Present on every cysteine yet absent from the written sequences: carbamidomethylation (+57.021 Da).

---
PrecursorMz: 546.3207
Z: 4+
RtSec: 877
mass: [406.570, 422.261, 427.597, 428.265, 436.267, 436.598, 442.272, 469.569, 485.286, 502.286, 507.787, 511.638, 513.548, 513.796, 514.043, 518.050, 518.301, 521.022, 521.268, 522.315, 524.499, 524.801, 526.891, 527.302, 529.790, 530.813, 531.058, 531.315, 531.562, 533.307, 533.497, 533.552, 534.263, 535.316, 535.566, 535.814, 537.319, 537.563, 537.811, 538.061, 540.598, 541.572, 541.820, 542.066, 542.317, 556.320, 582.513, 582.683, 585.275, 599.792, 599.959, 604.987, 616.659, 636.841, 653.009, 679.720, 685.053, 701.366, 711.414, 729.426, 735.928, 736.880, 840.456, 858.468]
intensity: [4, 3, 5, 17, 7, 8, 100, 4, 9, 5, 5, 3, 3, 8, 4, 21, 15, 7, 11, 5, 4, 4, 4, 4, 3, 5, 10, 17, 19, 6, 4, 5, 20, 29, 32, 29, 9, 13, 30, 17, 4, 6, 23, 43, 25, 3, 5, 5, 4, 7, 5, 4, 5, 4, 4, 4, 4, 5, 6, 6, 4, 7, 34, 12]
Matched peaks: y(7)+ 729.43; y(8)+ 858.47; y(9)++ 507.79; y(13)++ 735.93; b(5)+ 556.32; b(11)+++ 442.27; b(12)+++ 485.29; y(7)-H2O+ 711.41; y(8)-H2O+ 840.46; precursor-H2O++++ 541.82; precursor-NH3++++ 542.07; precursor-NH3++++ iso1 542.32
Proposed peptides:
- KAARERKATRREERLAAGL | 90%
Mods: none; Chemical formula: C90H164N36O27; Monoisotopic mass: 2181.2567 Da; Precursor mass error: -1.4 ppm; Explained intensity: 37%; Backbone bonds with an ion: 5 of 18; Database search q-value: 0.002; Source protein: Ribosomal protein L19 (CHLRE_02g075700v5, A8IA18); Position in protein: 167-185; Specificity: one end was not made by the enzyme; Order not shown by the fragments: K1-E5, K7-R10, E13-L19

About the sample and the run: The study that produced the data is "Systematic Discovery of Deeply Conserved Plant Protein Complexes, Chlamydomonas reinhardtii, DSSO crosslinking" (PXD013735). Taxonomy: Chlamydomonas reinhardtii. enzyme=chymotrypsin. Instrument and fragmentation method: Orbitrap Fusion Lumos, CID.